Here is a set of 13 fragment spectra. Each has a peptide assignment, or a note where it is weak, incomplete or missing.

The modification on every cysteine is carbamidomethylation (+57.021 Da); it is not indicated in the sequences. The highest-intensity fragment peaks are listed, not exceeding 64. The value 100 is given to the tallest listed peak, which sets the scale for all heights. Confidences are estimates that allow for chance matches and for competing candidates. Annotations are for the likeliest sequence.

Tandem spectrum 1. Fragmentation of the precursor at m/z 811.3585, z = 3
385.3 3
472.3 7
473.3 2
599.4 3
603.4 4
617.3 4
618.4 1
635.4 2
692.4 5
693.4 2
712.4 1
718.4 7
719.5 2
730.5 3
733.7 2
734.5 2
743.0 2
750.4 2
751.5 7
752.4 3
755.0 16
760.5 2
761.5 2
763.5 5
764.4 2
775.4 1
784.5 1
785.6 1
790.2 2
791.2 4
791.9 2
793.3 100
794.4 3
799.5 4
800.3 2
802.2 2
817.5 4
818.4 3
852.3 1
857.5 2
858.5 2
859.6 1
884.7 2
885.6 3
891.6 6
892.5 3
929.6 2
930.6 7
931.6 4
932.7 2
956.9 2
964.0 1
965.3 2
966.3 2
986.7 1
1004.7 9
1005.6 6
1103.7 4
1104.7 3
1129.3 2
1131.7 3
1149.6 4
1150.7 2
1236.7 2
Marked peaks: 603.4 -> y4, 718.4 -> y5, 817.5 -> y6, 930.6 -> y7, 751.5 -> b13++, 719.5 -> y5 isotope, 818.4 -> y6 isotope, 931.6 -> y7 isotope
First choice: SKGDGDYEICDNFIVDEWLR isolated at M+1 (low, 45%) or SKGDGDYEICDN[Deamidated]FIVDEWLR (very low, 30%)
Measured neutral mass: 2431.054 Da (M+1 peak)

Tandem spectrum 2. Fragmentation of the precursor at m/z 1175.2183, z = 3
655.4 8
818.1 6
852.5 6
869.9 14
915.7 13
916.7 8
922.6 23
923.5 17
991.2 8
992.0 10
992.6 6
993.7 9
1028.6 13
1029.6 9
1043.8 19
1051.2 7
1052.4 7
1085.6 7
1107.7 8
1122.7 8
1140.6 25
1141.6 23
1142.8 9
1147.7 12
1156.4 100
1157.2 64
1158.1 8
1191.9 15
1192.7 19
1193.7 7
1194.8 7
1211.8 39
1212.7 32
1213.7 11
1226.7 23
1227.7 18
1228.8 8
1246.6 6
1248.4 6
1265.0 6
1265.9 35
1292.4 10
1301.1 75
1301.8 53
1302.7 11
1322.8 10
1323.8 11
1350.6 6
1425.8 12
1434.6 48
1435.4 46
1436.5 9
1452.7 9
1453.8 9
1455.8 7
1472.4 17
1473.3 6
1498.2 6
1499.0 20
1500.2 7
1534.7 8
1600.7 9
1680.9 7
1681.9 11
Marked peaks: 1028.6 -> y10, 1226.7 -> y12, 1455.8 -> y15, 1107.7 -> y23++, 1156.4 -> y24++, 1191.9 -> y25++, 1301.1 -> y27++, 1434.6 -> y30++, 1498.2 -> y31++, 655.4 -> b7, 922.6 -> b10, 993.7 -> b11, 1140.6 -> b12, 1211.8 -> b13, 1323.8 -> y13-H2O, 1122.7 -> b12-H2O, 818.1 -> b18-H2O++, 923.5 -> b10 isotope, 1029.6 -> y10 isotope, 1212.7 -> b13 isotope, 1227.7 -> y12 isotope
First choice: GESGPVQPAVAFAPN[Deamidated]GTAAQNTGGDPTPNCATGPAIK isolated at M+2 (low, 60%) or GESGPVQPAVAFAPNGTAAQN[Deamidated]TGGDPTPNCATGPAIK isolated at M+2 (very low, 20%)
Measured neutral mass: 3522.633 Da (M+2 peak)

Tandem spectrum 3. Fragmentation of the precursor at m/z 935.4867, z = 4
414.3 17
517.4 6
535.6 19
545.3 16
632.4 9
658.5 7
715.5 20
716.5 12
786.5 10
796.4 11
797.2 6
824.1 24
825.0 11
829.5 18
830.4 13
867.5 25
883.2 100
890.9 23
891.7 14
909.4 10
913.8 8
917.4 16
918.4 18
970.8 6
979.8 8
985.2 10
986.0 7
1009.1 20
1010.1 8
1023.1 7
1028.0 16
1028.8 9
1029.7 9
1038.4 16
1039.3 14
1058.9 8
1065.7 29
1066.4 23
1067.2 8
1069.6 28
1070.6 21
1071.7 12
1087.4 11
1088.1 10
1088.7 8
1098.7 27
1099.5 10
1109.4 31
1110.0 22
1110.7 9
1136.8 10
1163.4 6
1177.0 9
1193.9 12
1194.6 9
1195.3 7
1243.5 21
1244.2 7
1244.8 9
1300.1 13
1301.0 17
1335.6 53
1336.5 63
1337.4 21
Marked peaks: 414.3 -> y4, 545.3 -> y5, 658.5 -> y6, 715.5 -> y7, 786.5 -> y8, 1069.6 -> y11, 535.6 -> y11++, 1110.0 -> y23++, 1193.9 -> b23++, 1243.5 -> b24++, 1300.1 -> b25++, 1335.6 -> b26++, 985.2 -> b29+++, 716.5 -> y7 isotope, 1070.6 -> y11 isotope
First choice: GCEMMLTSAPIKAEAGLKLGLVDVLAPDAAGLMPAAR isolated at M+1 (fairly high, 90%)
Mods: only the fixed ones; Calculated monoisotopic mass: 3736.9388 Da; Intensity explained: 27%; Measured neutral mass: 3737.918 Da (M+1 peak)

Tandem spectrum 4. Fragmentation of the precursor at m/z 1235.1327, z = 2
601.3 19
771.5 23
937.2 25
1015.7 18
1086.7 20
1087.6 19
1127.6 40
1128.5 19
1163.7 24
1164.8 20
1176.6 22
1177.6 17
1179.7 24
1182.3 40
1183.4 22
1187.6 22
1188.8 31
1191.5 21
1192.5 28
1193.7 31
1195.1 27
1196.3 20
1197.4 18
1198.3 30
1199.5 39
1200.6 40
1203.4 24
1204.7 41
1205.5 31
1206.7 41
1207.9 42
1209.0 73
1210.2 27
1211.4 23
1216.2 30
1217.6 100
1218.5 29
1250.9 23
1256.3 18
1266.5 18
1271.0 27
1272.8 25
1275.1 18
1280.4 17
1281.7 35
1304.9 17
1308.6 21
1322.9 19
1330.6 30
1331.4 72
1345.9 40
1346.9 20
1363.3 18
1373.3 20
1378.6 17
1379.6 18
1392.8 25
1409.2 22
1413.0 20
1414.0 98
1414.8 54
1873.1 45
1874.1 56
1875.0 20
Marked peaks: 1199.5 -> y13 or b11, 1271.0 -> y14 or b12
First choice: DRVRLGPSSCAAAPLNTVAGGNTGK (very low, 20%) or GGAIIANPN[Deamidated]CSTIIALMAVTPLDR (very low, 20%)
Measured neutral mass: 2468.251 Da

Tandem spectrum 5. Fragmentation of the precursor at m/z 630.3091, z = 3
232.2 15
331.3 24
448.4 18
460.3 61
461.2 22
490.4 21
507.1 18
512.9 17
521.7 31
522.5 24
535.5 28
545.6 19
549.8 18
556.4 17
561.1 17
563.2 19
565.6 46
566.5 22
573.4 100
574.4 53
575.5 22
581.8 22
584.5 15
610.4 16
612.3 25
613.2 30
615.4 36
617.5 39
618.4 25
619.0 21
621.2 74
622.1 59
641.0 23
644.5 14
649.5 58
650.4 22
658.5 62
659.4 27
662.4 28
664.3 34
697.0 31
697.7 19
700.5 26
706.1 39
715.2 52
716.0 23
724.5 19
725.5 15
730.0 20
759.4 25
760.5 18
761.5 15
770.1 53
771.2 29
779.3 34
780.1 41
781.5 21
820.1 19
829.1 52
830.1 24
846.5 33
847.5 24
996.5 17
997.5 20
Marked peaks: 232.2 -> y2, 331.3 -> y3, 460.3 -> y4, 759.4 -> y6, 846.5 -> y7, 521.7 -> b11++, 565.6 -> b12++, 658.5 -> b13++, 715.2 -> b14++, 779.3 -> b15++, 829.1 -> b16++, 448.4 -> b10-H2O++, 512.9 -> b11-H2O++, 820.1 -> b16-H2O++, 556.4 -> b12-H2O++ or y5-NH3, 573.4 -> y5 or y10++, 461.2 -> y4 isotope
First choice: TAHGTSTSGLESWIEVGR isolated at M+1 (fairly high, 90%)
Mods: none; Calculated monoisotopic mass: 1886.9123 Da; Intensity explained: 33%; Measured neutral mass: 1887.905 Da (M+1 peak)

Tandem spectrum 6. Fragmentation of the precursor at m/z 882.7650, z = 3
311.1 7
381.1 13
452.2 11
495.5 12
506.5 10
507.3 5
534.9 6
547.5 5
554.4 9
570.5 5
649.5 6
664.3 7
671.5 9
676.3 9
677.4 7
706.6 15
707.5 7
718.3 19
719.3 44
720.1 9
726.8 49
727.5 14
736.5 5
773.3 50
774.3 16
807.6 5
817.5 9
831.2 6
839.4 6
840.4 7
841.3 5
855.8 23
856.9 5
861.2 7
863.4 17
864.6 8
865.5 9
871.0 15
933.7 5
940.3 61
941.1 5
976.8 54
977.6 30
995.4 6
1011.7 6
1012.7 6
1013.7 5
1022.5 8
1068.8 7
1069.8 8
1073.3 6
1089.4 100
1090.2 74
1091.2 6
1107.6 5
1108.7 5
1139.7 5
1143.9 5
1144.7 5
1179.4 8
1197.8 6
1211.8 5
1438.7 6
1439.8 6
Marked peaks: 817.5 -> y8, 1011.7 -> y10, 506.5 -> y10++, 1068.8 -> y11, 534.9 -> y11++, 1139.7 -> y12, 649.5 -> y14++, 706.6 -> y16++, 976.8 -> y21++, 1089.4 -> y23++, 726.8 -> y23+++, 381.1 -> b4-NH3, 452.2 -> b5-NH3, 676.3 -> b7-H2O, 773.3 -> b8-H2O, 718.3 -> y7 or b15++, 774.3 -> b8-H2O isotope
First choice: QPDGAPQPQEADGGSAAGPPVAKPAGFK isolated at M+1 (fairly high, 90%)
Mods: none; Calculated monoisotopic mass: 2644.2881 Da; Intensity explained: 42%; Measured neutral mass: 2645.273 Da (M+1 peak)

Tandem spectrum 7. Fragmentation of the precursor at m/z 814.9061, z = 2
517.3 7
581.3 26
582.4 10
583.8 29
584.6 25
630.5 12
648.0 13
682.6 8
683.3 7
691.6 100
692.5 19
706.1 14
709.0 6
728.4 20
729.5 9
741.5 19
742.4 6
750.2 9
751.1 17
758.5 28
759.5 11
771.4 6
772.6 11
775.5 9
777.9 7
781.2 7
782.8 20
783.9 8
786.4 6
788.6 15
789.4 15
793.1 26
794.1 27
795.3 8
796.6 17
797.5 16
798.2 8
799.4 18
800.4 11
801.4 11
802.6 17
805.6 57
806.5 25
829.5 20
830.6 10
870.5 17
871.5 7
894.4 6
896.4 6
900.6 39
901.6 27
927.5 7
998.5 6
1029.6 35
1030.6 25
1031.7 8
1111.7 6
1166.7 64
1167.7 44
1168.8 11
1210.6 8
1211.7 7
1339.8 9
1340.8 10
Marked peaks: 517.3 -> y5, 630.5 -> y6, 758.5 -> y8, 829.5 -> y9, 900.6 -> y10, 1029.6 -> y11, 1166.7 -> y12, 648.0 -> y13++, 691.6 -> y14++, 728.4 -> b6, 799.4 -> b7, 870.5 -> b8, 927.5 -> b9, 998.5 -> b10, 1111.7 -> b11, 1210.6 -> b12, 1339.8 -> b13, 581.3 -> b5-H2O, 771.4 -> a7, 741.5 -> y8-NH3 or b15++, 805.6 -> precursor-H2O++, 729.5 -> b6 isotope, 759.5 -> y8 isotope, 800.4 -> b7 isotope, 830.6 -> y9 isotope, 871.5 -> b8 isotope, 901.6 -> y10 isotope, 1030.6 -> y11 isotope, 1167.7 -> y12 isotope, 1211.7 -> b12 isotope
First choice: MDSKHEAAGALVEAAK isolated at M+1 (high, 99%)
Mods: none; Calculated monoisotopic mass: 1626.8036 Da; Intensity explained: 60%; Measured neutral mass: 1627.798 Da (M+1 peak)

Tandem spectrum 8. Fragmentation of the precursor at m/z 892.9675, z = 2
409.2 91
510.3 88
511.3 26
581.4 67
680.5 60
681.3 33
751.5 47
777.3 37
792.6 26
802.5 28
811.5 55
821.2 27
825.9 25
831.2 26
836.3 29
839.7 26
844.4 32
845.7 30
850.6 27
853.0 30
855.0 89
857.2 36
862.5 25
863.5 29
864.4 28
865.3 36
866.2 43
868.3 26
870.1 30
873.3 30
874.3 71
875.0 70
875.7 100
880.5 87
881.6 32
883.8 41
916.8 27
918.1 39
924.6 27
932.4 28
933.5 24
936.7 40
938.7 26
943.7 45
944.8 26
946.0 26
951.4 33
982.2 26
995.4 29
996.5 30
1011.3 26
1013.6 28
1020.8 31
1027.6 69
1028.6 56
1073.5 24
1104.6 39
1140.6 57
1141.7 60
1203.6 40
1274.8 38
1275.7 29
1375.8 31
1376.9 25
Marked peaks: 409.2 -> y3, 510.3 -> y4, 581.4 -> y5, 680.5 -> y6, 751.5 -> y7, 880.5 -> y8, 1027.6 -> y9, 1140.6 -> y10, 1104.6 -> b10, 1203.6 -> b11, 1274.8 -> b12, 1375.8 -> b13, 862.5 -> y8-H2O, 863.5 -> y8-NH3, 883.8 -> precursor-H2O++, 511.3 -> y4 isotope, 681.3 -> y6 isotope, 881.6 -> y8 isotope, 1028.6 -> y9 isotope, 1275.7 -> b12 isotope, 1376.9 -> b13 isotope
First choice: DSSIQILFEAVATPHR isolated at M+1 (high, 99%)
Mods: none; Calculated monoisotopic mass: 1782.9264 Da; Intensity explained: 39%; Measured neutral mass: 1783.920 Da (M+1 peak)

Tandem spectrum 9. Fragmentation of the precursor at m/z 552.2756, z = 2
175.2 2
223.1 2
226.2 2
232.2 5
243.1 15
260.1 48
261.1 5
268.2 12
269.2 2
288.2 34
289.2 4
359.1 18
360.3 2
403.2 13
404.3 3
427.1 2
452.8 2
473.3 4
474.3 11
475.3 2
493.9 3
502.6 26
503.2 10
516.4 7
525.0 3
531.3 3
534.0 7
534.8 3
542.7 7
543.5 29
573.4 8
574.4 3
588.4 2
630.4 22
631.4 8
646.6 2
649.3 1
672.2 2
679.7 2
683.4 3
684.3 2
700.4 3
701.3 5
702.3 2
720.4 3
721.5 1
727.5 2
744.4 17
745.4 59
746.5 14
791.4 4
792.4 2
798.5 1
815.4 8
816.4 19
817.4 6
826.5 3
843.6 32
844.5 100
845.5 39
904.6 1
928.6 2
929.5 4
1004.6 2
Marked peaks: 175.2 -> y1, 288.2 -> y2, 403.2 -> y3, 516.4 -> y4, 573.4 -> y5, 630.4 -> y6, 745.4 -> y7, 844.5 -> y8, 502.6 -> y9++, 260.1 -> b2, 359.1 -> b3, 474.3 -> b4, 531.3 -> b5, 701.3 -> b7, 816.4 -> b8, 929.5 -> b9, 826.5 -> y8-H2O, 243.1 -> b2-NH3, 683.4 -> b7-H2O, 232.2 -> a2, 543.5 -> precursor-H2O++, 360.3 -> b3 isotope, 404.3 -> y3 isotope, 475.3 -> b4 isotope, 574.4 -> y5 isotope, 631.4 -> y6 isotope, 702.3 -> b7 isotope, 746.5 -> y7 isotope, 817.4 -> b8 isotope, 845.5 -> y8 isotope
First choice: VCVN[Deamidated]GGIDIR (high, 98%)
Mods: deamidation on N4; Calculated monoisotopic mass: 1102.5441 Da; Intensity explained: 77%; Measured neutral mass: 1102.537 Da

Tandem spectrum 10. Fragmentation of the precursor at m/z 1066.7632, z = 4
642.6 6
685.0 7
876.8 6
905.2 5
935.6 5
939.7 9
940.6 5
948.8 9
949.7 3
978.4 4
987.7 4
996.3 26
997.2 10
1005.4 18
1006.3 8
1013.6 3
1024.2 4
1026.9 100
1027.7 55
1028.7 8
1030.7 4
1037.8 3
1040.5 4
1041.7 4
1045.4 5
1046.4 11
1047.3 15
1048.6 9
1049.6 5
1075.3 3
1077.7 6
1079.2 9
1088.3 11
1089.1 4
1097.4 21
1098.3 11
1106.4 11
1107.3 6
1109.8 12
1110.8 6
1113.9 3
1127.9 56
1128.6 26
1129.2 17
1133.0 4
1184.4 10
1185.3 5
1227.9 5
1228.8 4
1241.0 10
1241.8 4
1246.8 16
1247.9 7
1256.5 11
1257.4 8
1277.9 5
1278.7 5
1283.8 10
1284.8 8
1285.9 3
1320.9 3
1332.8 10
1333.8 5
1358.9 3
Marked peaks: 1026.9 -> y17++, 1127.9 -> y19++, 1184.4 -> y20++, 1256.5 -> y22++, 948.8 -> b17++, 1005.4 -> b18++, 1106.4 -> b20++
First choice: LGELLPSDRDYVTYEGSLTTPPCSEGLLWHVM[Oxidation]TQPQR isolated at M+2 (very low, 25%) or LGELLPSDRDYVTYEGSLTTPPCSEGLLWHVM[Oxidation]TQPQ[Deamidated]R isolated at M+1 (very low, 15%) or LGELLPSDRDYVTYEGSLTTPPCSEGLLWHVM[Oxidation]TQ[Deamidated]PQR isolated at M+1 (very low, 10%)
Measured neutral mass: 4263.024 Da (M+2 peak)

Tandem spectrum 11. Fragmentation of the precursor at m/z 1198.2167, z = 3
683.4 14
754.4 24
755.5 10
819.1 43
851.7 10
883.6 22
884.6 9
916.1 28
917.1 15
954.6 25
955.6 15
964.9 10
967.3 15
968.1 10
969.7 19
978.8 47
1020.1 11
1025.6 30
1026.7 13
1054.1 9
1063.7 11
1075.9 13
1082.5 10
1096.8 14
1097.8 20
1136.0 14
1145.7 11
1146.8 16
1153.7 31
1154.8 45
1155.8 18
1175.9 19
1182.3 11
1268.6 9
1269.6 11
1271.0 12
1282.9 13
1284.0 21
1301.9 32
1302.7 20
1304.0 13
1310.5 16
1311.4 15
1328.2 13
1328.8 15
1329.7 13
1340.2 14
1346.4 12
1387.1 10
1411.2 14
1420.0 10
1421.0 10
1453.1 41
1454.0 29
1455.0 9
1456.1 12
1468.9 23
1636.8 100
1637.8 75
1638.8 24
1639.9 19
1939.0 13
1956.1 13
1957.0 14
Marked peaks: 683.4 -> y7, 754.4 -> y8, 883.6 -> y9, 954.6 -> y10, 1025.6 -> y11, 1096.8 -> y12, 1153.7 -> y13, 1282.9 -> y14, 1468.9 -> y16, 1636.8 -> y18, 819.1 -> y18++, 1182.3 -> y25++, 1453.1 -> y30++, 1097.8 -> y33+++, 1328.8 -> b12, 1956.1 -> b18, 978.8 -> b18++, 1284.0 -> b25++, 1420.0 -> b28++, 969.7 -> b18-H2O++, 1146.8 -> b22-H2O++, 1346.4 -> b27-H2O++, 1310.5 -> b12-H2O or b26-H2O++, 755.5 -> y8 isotope, 884.6 -> y9 isotope, 955.6 -> y10 isotope, 1026.7 -> y11 isotope, 1329.7 -> b12 isotope, 1637.8 -> y18 isotope, 1957.0 -> b18 isotope
First choice: EGDEEKPEGEEVKAAEEVPAGEEGAAAEAPAAEAPK isolated at M+1 (fairly high, 90%)
Mods: none; Calculated monoisotopic mass: 3590.6384 Da; Intensity explained: 58%; Measured neutral mass: 3591.628 Da (M+1 peak)

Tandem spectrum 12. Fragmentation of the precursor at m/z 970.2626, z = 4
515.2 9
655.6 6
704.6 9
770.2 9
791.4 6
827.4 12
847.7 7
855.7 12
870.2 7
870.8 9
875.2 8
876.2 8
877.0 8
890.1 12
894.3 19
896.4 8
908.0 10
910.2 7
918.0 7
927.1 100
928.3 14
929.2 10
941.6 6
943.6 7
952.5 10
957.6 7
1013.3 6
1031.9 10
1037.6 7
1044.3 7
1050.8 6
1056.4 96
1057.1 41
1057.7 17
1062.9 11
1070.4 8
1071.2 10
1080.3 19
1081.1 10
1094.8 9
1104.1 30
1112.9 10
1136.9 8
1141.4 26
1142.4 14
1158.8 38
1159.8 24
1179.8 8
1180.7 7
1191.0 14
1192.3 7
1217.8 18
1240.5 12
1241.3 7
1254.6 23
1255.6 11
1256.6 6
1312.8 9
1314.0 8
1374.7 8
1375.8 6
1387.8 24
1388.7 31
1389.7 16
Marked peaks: 704.6 -> y20+++, 1112.9 -> y21++, 1141.4 -> y22++, 1191.0 -> y23++, 1240.5 -> y24++, 1080.3 -> y32+++, 1136.9 -> y34+++, 1179.8 -> y35+++, 896.4 -> b9, 1094.8 -> b22++, 827.4 -> y24+++ or b17++, 1056.4 -> y20++ or y31+++
First choice: QVLEVAAGQGCDAVVVGIPVQPGGNIVKPHTDSPVGRR isolated at M+1 (fairly high, 85%)
Mods: only the fixed ones; Calculated monoisotopic mass: 3876.0428 Da; Intensity explained: 24%; Measured neutral mass: 3877.021 Da (M+1 peak)

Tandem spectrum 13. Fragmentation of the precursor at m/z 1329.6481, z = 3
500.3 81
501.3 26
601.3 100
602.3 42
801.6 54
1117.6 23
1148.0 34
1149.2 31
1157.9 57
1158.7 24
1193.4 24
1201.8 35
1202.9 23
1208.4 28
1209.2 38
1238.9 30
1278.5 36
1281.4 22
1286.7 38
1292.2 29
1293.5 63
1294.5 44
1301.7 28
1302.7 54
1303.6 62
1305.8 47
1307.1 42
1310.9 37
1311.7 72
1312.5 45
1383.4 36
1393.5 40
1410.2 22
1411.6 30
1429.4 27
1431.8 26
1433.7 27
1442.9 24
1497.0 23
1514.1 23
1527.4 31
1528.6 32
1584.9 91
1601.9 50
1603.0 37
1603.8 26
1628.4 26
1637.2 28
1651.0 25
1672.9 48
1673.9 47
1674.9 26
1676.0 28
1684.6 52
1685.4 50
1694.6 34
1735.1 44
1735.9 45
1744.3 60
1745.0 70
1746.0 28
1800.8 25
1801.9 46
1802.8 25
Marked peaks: 500.3 -> y4, 601.3 -> y5, 801.6 -> y7, 1201.8 -> y11, 1442.9 -> y13, 1302.7 -> b12, 1431.8 -> b13, 1672.9 -> b16, 1800.8 -> b18, 1393.5 -> b28++, 1429.4 -> b29++, 1637.2 -> b33++, 1744.3 -> b35++, 1497.0 -> y14-NH3, 1628.4 -> b33-H2O++, 1601.9 -> b15 or y31++, 501.3 -> y4 isotope, 602.3 -> y5 isotope, 1202.9 -> y11 isotope, 1673.9 -> b16 isotope
First choice: LAAGTIEEMEAWEGLAGAGDALAN[Deamidated]MAQLAESISLTPQQK (low, 55%) or LAAGTIEEMEAWEGLAGAGDALANMAQLAESISLTPQQK isolated at M+1 (very low, 20%)
Measured neutral mass: 3985.922 Da

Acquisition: This sample is of Chlamydomonas reinhardtii origin. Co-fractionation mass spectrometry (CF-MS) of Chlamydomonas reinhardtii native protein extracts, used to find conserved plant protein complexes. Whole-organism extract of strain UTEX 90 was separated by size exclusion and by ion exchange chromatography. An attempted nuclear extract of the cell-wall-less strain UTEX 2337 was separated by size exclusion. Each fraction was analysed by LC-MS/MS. Recorded for this sample: run type: fraction series; strain: UTEX 2337 (cell wall-less); material: whole cells; extract: nuclear extract (CelLytic PN kit); method: size exclusion fractionation (BioSep-SEC-s4000), Orbitrap Fusion; fraction: 34. The protease here was trypsin. Fragment masses are of low resolution, good to about 0.5 m/z.